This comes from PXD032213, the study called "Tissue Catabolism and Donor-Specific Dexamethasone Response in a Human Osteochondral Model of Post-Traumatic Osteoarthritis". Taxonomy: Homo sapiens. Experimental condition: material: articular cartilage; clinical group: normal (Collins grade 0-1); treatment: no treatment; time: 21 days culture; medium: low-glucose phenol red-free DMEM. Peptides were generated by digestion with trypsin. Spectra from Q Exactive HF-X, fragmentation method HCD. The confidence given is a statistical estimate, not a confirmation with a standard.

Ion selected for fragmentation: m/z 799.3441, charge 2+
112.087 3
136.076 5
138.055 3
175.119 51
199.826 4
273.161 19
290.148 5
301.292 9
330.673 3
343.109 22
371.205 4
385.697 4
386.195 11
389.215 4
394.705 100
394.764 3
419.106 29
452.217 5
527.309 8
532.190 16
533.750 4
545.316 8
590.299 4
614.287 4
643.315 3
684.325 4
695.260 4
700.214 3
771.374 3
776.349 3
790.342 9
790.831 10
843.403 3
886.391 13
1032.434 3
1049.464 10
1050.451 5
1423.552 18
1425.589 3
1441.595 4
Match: none found
Measured neutral mass: 1596.674 Da